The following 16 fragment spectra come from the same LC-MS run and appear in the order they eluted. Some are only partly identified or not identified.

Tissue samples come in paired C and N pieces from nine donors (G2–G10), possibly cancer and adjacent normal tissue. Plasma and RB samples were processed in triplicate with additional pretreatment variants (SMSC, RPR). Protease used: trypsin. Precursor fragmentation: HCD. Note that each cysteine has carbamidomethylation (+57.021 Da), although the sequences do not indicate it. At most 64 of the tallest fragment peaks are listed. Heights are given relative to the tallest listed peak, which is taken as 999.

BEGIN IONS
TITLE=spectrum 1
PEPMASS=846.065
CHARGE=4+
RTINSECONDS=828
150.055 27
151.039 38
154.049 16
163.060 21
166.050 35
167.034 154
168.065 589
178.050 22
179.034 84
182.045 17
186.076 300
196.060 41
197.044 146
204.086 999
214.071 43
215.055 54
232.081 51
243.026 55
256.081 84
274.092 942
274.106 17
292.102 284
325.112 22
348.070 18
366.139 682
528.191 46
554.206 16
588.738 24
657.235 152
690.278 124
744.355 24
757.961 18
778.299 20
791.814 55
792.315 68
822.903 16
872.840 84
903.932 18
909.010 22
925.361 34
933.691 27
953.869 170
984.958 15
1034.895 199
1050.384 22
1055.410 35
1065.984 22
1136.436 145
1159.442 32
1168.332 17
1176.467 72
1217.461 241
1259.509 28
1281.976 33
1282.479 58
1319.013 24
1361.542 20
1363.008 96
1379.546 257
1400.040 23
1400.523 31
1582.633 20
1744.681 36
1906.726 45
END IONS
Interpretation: HN(HexNAc4Hex5NeuAc2)FSHCCSK (0.90)
Mods: an N-glycan of composition HexNAc4Hex5NeuAc2 on N2 | Formula: C131H205N23O76S2 | Share of listed intensity explained: 73%
Fragment ions: 554.206 [y4]; 778.299 [y6]; 925.361 [y7]; 168.065 [ox HexNAc-2H2O]; 186.076 [ox HexNAc-H2O]; 204.086 [ox HexNAc]; 274.092 [ox NeuAc-H2O]; 292.102 [ox NeuAc]; 366.139 [ox HexHexNAc]; 528.191 [ox Hex2HexNAc]; 588.738 [Y0++]; 657.235 [ox HexHexNAcNeuAc]; 690.278 [Y1++]; 791.814 [Y2++]; 872.840 [Y3++]; 953.869 [Y4++]; 1034.895 [Y5++]; 1176.467 [Y0]; 1379.546 [Y1]; 1582.633 [Y2]; 1744.681 [Y3]; 1906.726 [Y4]; 792.315 [Y2++ isotope]

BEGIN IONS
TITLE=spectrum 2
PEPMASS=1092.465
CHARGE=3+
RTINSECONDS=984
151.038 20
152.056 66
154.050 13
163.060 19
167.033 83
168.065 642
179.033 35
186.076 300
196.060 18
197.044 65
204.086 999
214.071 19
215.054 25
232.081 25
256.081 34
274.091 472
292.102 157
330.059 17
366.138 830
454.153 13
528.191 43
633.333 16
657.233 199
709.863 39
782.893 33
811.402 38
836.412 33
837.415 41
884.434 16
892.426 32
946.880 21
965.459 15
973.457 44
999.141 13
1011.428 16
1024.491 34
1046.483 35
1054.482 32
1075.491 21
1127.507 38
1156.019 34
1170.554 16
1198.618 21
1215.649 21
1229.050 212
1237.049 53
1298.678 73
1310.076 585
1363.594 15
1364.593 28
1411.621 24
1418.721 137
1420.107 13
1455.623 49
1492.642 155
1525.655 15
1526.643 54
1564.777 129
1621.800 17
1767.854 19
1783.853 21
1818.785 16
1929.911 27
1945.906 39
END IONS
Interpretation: not identified

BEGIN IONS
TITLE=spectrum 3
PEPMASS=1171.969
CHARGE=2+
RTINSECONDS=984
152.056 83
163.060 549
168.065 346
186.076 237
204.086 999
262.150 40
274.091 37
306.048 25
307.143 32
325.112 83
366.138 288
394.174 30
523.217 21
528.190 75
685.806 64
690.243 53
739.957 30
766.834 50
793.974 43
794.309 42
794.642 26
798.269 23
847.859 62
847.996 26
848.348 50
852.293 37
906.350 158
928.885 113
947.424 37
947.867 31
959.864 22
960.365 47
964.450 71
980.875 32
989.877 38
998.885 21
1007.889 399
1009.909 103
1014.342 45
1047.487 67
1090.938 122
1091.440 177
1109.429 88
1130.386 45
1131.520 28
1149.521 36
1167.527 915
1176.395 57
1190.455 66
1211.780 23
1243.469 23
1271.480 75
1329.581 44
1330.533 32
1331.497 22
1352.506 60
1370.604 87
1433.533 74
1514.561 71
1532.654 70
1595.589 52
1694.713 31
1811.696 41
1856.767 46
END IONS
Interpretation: unidentified

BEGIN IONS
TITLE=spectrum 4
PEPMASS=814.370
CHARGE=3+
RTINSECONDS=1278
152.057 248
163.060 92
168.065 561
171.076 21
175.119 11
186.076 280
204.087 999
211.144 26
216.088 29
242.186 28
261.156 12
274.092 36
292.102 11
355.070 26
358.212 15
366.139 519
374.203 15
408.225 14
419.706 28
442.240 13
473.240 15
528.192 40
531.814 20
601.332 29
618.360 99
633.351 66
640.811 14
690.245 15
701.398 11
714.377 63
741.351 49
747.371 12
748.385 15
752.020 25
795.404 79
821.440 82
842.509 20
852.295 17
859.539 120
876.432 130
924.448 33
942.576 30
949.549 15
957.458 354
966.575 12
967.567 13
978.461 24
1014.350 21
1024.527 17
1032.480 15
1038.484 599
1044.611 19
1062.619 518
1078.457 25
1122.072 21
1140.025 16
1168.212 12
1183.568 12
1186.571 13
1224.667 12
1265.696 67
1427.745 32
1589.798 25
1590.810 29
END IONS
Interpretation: LKPLFNK carrying about 1582 Da of N-glycan of unsettled composition (0.90)
Fragment ions: 261.156 [y2]; 408.225 [y3]; 618.360 [y5]; 242.186 [b2]; 601.332 [y5-NH3]; 168.065 [ox HexNAc-2H2O]; 186.076 [ox HexNAc-H2O]; 204.087 [ox HexNAc]; 366.139 [ox HexHexNAc]; 528.192 [ox Hex2HexNAc]; 531.814 [Y1++]; 633.351 [Y2++]; 714.377 [Y3++]; 795.404 [Y4++]; 859.539 [Y0]; 876.432 [Y5++]; 1062.619 [Y1]; 1265.696 [Y2]; 1427.745 [Y3]; 1589.798 [Y4]; 211.144 [int(PL)]; 358.212 [int(PLF)]; 1590.810 [Y4 isotope]

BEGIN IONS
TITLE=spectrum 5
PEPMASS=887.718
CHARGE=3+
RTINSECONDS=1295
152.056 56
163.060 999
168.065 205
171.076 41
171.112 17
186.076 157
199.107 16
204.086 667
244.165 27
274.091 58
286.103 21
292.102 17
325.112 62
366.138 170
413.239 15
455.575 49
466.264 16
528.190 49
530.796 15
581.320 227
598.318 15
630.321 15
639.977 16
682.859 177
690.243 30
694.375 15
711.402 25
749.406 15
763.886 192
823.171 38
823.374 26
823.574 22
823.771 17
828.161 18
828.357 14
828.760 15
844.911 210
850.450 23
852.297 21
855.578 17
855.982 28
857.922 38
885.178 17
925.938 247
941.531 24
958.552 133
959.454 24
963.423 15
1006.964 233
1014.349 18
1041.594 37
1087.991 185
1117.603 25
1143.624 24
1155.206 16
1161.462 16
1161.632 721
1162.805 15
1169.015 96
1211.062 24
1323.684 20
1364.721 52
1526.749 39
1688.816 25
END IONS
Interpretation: TPLTANITK plus an N-glycan near 1703 Da; its composition is open (0.90)
Fragment ions: 199.107 [b2]; 413.239 [b4]; 598.318 [b6]; 711.402 [b7]; 466.264 [b5-H2O]; 694.375 [b7-NH3]; 171.112 [a2]; 168.065 [ox HexNAc-2H2O]; 186.076 [ox HexNAc-H2O]; 204.086 [ox HexNAc]; 366.138 [ox HexHexNAc]; 455.575 [Y2+++]; 528.190 [ox Hex2HexNAc]; 581.320 [Y1++]; 682.859 [Y2++]; 763.886 [Y3++]; 844.911 [Y4++]; 925.938 [Y5++]; 958.552 [Y0]; 1161.632 [Y1]; 1364.721 [Y2]; 1526.749 [Y3]; 1688.816 [Y4]

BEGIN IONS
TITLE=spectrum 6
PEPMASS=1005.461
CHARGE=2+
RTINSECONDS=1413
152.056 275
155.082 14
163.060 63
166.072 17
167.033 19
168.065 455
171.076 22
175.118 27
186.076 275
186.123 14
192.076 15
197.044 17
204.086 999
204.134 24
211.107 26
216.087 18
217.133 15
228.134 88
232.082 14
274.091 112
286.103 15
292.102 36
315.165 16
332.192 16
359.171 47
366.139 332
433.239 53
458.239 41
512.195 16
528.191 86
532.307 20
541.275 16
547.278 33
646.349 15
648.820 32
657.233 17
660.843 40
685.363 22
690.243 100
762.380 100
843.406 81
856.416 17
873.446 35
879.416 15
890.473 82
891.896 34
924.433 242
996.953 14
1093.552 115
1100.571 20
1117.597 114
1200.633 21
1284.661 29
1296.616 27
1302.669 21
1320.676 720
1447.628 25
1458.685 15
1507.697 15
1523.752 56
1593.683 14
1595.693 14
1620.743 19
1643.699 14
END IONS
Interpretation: VQPFNVTQGK carrying about 892 Da of N-glycan of unsettled composition (0.90)
Fragment ions: 204.134 [y2]; 332.192 [y3]; 433.239 [y4]; 532.307 [y5]; 646.349 [y6]; 890.473 [y8]; 228.134 [b2]; 685.363 [b6]; 186.123 [y2-H2O]; 315.165 [y3-NH3]; 873.446 [y8-NH3]; 211.107 [b2-NH3]; 168.065 [ox HexNAc-2H2O]; 186.076 [ox HexNAc-H2O]; 204.086 [ox HexNAc]; 366.139 [ox HexHexNAc]; 528.191 [ox Hex2HexNAc]; 660.843 [Y1++]; 762.380 [Y2++]; 843.406 [Y3++]; 924.433 [Y4++]; 1117.597 [Y0]; 1320.676 [Y1]; 1523.752 [Y2]; 359.171 [int(PFN)]; 458.239 [int(PFNV)]

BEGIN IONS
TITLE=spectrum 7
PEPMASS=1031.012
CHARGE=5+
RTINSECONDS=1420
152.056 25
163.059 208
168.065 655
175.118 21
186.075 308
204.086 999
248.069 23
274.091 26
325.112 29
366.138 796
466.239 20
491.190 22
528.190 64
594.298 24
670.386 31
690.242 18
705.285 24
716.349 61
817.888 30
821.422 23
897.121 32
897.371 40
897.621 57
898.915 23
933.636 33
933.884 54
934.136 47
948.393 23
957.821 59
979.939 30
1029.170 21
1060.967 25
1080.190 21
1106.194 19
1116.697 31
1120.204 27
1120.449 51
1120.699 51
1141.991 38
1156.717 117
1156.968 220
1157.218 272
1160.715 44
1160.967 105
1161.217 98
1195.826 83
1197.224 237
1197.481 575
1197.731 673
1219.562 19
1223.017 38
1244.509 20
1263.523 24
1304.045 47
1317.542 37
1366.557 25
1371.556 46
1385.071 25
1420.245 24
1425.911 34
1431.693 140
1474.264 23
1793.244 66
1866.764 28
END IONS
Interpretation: SCKDVDECALGTHN(HexNAc4Hex5Fuc1)CSEAETCHNIQGSFR (0.90)
Mods: an N-glycan of composition HexNAc4Hex5Fuc1 on N14 | Formula: C201H320N48O101S4 | Share of listed intensity explained: 50%
Fragment ions: 175.118 [y1]; 466.239 [y4]; 594.298 [y5]; 821.422 [y7]; 1219.562 [y10]; 248.069 [b2]; 491.190 [b4]; 705.285 [b6]; 168.065 [ox HexNAc-2H2O]; 186.075 [ox HexNAc-H2O]; 204.086 [ox HexNAc]; 366.138 [ox HexHexNAc]; 528.190 [ox Hex2HexNAc]; 897.121 [Y1++++]; 933.636 [Y1+Fuc++++]; 1195.826 [Y1+++]; 1244.509 [Y1+Fuc+++]; 1263.523 [Y2+++]; 1317.542 [Y3+++]; 1371.556 [Y4+++]; 1793.244 [Y1++]; 897.371 [Y1++++ isotope]; 897.621 [Y1++++ 2nd isotope]; 933.884 [Y1+Fuc++++ isotope]; 934.136 [Y1+Fuc++++ 2nd isotope]

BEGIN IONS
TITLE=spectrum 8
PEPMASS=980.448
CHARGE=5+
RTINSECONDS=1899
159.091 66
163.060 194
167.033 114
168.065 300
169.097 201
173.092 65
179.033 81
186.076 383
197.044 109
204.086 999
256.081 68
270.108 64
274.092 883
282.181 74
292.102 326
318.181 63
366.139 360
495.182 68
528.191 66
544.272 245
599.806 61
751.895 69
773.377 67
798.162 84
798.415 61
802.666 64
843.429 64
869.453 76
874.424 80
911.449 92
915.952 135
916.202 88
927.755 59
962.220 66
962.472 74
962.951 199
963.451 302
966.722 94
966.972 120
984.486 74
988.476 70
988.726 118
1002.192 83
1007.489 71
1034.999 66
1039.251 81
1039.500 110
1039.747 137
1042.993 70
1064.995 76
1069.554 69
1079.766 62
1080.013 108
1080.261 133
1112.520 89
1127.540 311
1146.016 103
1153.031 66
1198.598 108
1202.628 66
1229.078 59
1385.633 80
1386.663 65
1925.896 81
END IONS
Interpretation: unassigned

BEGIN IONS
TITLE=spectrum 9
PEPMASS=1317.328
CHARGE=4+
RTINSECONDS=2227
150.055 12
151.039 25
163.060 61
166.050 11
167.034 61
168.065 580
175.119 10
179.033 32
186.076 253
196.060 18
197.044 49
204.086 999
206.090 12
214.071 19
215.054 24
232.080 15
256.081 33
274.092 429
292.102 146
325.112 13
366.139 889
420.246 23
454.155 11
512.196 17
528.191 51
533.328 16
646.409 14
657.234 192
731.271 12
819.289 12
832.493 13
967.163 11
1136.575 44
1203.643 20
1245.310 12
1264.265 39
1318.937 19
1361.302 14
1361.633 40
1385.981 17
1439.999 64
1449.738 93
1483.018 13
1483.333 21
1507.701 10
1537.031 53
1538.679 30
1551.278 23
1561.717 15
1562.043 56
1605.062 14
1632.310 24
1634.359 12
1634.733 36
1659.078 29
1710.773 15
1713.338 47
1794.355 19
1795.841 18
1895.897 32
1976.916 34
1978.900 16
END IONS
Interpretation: M(ox)VSHHNLTTGATLINEQWLLTTAK with an N-glycan of about 2571 Da, composition not settled (0.90)
Fragment ions: 420.246 [y4]; 533.328 [y5]; 646.409 [y6]; 832.493 [y7]; 1203.643 [y10]; 168.065 [ox HexNAc-2H2O]; 186.076 [ox HexNAc-H2O]; 204.086 [ox HexNAc]; 274.092 [ox NeuAc-H2O]; 292.102 [ox NeuAc]; 366.139 [ox HexHexNAc]; 512.196 [ox HexHexNAcFuc]; 528.191 [ox Hex2HexNAc]; 657.234 [ox HexHexNAcNeuAc]; 1449.738 [Y1++]; 1551.278 [Y2++]; 1632.310 [Y3++]; 1713.338 [Y4++]; 1794.355 [Y5++]

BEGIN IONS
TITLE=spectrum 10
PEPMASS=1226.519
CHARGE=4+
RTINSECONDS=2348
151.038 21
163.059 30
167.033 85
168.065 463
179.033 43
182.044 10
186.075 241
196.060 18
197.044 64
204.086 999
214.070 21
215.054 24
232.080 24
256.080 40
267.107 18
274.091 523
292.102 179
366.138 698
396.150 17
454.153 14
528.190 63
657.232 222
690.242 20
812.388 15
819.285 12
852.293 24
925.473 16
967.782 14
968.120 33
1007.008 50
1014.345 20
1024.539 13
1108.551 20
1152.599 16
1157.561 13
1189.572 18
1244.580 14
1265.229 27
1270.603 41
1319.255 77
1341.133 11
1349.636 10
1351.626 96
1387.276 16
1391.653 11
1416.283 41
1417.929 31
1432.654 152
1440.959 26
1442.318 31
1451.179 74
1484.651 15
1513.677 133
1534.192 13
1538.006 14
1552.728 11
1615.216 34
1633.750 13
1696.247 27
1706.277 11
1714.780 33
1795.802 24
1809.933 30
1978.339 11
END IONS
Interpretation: no reliable match

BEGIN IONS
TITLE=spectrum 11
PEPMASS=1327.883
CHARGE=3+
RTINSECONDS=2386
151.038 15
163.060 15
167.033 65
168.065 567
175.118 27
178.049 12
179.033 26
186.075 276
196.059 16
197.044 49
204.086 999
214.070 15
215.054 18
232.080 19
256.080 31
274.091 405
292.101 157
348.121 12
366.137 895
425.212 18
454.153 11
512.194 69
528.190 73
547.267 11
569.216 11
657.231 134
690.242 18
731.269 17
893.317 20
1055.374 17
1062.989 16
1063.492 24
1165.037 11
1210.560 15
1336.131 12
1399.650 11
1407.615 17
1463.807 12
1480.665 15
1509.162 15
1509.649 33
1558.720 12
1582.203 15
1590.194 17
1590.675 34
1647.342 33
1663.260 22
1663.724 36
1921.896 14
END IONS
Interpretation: DYSLTFGAIN(HexNAc4Hex5Fuc1NeuAc1)QTWSYR (0.90)
Mods: an N-glycan of composition HexNAc4Hex5Fuc1NeuAc1 on N10 | Formula: C167H253N27O84 | Share of listed intensity explained: 85%
Fragment ions: 175.118 [y1]; 425.212 [y3]; 1210.560 [b11]; 348.121 [b3-H2O]; 1480.665 [b13-NH3]; 168.065 [ox HexNAc-2H2O]; 186.075 [ox HexNAc-H2O]; 204.086 [ox HexNAc]; 274.091 [ox NeuAc-H2O]; 292.101 [ox NeuAc]; 366.137 [ox HexHexNAc]; 512.194 [ox HexHexNAcFuc]; 528.190 [ox Hex2HexNAc]; 657.231 [ox HexHexNAcNeuAc]; 1062.989 [Y1++]; 1407.615 [Y5++]; 1921.896 [Y0]; 1063.492 [Y1++ isotope]

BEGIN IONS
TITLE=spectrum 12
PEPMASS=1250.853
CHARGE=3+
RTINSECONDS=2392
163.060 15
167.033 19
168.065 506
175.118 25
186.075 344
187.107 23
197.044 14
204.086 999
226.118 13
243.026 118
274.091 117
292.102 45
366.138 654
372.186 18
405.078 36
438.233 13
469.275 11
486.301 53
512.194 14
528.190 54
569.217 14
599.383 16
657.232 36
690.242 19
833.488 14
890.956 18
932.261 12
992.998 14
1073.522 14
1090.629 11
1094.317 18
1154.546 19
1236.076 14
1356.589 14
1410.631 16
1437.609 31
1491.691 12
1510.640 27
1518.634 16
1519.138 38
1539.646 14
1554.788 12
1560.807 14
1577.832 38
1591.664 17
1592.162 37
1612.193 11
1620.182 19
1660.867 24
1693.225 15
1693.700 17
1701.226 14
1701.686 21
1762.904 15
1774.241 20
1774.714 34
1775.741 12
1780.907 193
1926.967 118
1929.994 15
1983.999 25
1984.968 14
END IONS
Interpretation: MIENGSLSFLPTLR with an N-glycan of about 2173 Da, composition not settled (0.90)
Fragment ions: 175.118 [y1]; 486.301 [y4]; 599.383 [y5]; 833.488 [y7]; 1090.629 [y10]; 469.275 [y4-NH3]; 168.065 [ox HexNAc-2H2O]; 186.075 [ox HexNAc-H2O]; 204.086 [ox HexNAc]; 366.138 [ox HexHexNAc]; 512.194 [ox HexHexNAcFuc]; 528.190 [ox Hex2HexNAc]; 890.956 [Y1++]; 1073.522 [Y3++]; 1154.546 [Y4++]; 1577.832 [Y0]; 1780.907 [Y1]; 1926.967 [Y1+Fuc]; 1983.999 [Y2]; 372.186 [int(NGSL)]

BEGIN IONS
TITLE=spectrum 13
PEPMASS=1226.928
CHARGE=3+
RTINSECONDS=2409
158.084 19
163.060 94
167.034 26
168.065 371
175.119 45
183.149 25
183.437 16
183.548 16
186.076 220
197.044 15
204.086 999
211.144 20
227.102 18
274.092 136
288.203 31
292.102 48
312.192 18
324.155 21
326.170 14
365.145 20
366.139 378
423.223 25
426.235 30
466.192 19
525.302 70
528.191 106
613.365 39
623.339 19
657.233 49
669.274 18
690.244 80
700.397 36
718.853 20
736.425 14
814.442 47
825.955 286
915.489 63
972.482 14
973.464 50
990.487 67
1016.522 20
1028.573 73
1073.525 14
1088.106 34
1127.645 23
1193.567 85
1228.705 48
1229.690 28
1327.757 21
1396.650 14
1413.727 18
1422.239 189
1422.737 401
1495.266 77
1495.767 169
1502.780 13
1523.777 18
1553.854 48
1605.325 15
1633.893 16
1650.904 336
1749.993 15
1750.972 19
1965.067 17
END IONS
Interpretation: SNYTPITNVPPEVTVLTNSPVELR plus an N-glycan near 1038 Da; its composition is open (0.90)
Fragment ions: 175.119 [y1]; 288.203 [y2]; 613.365 [y5]; 700.397 [y6]; 814.442 [y7]; 915.489 [y8]; 1028.573 [y9]; 1127.645 [y10]; 1327.757 [y12]; 1553.854 [y14]; 1650.904 [y15]; 825.955 [y15++]; 1965.067 [y18]; 1088.106 [y20++]; 365.145 [b3]; 466.192 [b4]; 990.487 [b9]; 1633.893 [y15-NH3]; 972.482 [b9-H2O]; 973.464 [b9-NH3]; 168.065 [ox HexNAc-2H2O]; 186.076 [ox HexNAc-H2O]; 204.086 [ox HexNAc]; 366.139 [ox HexHexNAc]; 528.191 [ox Hex2HexNAc]; 1422.239 [Y1++]; 1495.266 [Y1+Fuc++]; 1523.777 [Y2++]; 183.149 [int(PI-CO)]; 211.144 [int(PI)]; 227.102 [int(PE)]; 312.192 [int(TPI)]; 324.155 [int(PPE)]; 326.170 [int(PEV)]; 423.223 [int(VPPE)]; 426.235 [int(PITN)]; 525.302 [int(PITNV)]; 623.339 [int(PPEVTV)]; 1422.737 [Y1++ isotope]; 1495.767 [Y1+Fuc++ isotope]

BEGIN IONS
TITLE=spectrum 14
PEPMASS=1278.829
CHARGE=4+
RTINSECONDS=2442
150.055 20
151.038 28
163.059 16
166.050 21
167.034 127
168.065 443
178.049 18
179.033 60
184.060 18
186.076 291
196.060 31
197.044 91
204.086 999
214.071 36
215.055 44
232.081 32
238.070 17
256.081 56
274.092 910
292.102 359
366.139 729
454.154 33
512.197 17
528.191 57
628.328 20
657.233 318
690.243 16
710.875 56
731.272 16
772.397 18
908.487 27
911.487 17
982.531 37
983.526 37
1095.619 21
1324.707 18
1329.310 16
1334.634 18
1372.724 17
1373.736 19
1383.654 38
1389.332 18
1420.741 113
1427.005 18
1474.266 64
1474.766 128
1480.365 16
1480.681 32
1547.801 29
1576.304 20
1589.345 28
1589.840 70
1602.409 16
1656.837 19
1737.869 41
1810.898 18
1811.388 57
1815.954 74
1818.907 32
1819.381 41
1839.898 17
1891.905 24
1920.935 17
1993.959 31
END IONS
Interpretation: no confident match

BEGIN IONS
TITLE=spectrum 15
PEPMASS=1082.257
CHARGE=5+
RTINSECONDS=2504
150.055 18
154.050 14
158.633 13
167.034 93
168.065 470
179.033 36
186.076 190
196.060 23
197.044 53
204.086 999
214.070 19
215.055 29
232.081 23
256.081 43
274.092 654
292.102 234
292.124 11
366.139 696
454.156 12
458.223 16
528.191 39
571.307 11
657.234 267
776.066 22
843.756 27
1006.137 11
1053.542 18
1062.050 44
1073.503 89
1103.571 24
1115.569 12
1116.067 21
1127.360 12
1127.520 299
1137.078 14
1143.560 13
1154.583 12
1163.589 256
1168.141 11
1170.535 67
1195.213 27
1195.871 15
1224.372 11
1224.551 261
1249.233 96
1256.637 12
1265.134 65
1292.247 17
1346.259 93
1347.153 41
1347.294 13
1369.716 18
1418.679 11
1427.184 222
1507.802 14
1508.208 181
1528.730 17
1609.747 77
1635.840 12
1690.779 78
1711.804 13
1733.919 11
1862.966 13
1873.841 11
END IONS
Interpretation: VDKDLQSLEDILHQVENK plus an N-glycan near 3284 Da; its composition is open (0.90)
Fragment ions: 458.223 [b4]; 571.307 [b5]; 1143.560 [b10]; 1256.637 [b11]; 1369.716 [b12]; 1733.919 [b15]; 1862.966 [b16]; 168.065 [ox HexNAc-2H2O]; 186.076 [ox HexNAc-H2O]; 204.086 [ox HexNAc]; 274.092 [ox NeuAc-H2O]; 292.102 [ox NeuAc]; 366.139 [ox HexHexNAc]; 528.191 [ox Hex2HexNAc]; 657.234 [ox HexHexNAcNeuAc]; 776.066 [Y1+++]; 843.756 [Y2+++]; 1062.050 [Y0++]; 1163.589 [Y1++]; 1265.134 [Y2++]; 1427.184 [Y4++]; 1508.208 [Y5++]

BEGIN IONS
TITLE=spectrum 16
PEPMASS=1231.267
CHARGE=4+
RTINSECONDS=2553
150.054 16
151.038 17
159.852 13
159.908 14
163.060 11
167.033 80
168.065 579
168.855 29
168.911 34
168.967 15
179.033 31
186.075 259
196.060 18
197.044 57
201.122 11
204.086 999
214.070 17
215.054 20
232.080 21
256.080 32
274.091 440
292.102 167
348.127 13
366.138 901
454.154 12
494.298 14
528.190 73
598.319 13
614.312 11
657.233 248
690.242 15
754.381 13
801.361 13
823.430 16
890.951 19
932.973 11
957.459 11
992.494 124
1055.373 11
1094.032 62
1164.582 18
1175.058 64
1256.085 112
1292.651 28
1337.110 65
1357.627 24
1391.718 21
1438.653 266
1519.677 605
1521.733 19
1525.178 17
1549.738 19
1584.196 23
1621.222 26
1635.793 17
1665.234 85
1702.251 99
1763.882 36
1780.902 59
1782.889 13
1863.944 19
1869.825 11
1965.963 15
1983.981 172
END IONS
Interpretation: DLQSLEDILHQVENK carrying about 3139 Da of N-glycan of unsettled composition, taking the precursor as the M+2 isotope peak (0.90)
Fragment ions: 754.381 [y6]; 801.361 [b7]; 1164.582 [b10]; 1292.651 [b11]; 1391.718 [b12]; 201.122 [a2]; 168.065 [ox HexNAc-2H2O]; 186.075 [ox HexNAc-H2O]; 204.086 [ox HexNAc]; 274.091 [ox NeuAc-H2O]; 292.102 [ox NeuAc]; 366.138 [ox HexHexNAc]; 528.190 [ox Hex2HexNAc]; 657.233 [ox HexHexNAcNeuAc]; 890.951 [Y0++]; 992.494 [Y1++]; 1094.032 [Y2++]; 1175.058 [Y3++]; 1256.085 [Y4++]; 1337.110 [Y5++]; 1780.902 [Y0]; 1983.981 [Y1]